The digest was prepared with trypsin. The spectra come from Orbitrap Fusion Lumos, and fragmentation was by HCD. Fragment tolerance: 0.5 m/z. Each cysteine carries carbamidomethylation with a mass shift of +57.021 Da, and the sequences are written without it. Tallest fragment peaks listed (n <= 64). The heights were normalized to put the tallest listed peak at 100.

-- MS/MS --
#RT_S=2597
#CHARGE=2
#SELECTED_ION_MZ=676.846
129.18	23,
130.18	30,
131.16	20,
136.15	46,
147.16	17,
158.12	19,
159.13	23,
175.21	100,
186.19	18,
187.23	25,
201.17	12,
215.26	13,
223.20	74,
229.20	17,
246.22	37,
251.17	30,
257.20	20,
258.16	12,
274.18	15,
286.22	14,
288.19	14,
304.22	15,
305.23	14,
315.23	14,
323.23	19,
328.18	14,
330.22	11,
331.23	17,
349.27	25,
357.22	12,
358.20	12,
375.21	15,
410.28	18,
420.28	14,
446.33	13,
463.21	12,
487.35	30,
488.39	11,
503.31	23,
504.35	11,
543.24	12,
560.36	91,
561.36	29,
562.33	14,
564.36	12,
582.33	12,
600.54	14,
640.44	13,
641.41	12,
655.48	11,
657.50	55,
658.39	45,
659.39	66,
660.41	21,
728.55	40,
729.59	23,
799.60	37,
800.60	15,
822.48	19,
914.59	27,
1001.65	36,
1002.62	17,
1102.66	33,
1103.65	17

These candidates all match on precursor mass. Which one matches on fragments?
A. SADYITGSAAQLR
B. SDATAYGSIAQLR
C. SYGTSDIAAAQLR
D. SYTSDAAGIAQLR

Selected: D, SYTSDAAGIAQLR.

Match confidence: secure
Peak assignments:
ion	m/z
y1	175.21
y2	288.19
y4	487.35
y5	600.54
y6	657.50
y7	728.55
y8	799.60
y9	914.59
y10	1001.65
y11	1102.66
b2	251.17
y6-NH3	640.44
a2	223.20
immonium Y	136.15
y4 isotope	488.39
y7 isotope	729.59
y8 isotope	800.60
y10 isotope	1002.62
y11 isotope	1103.65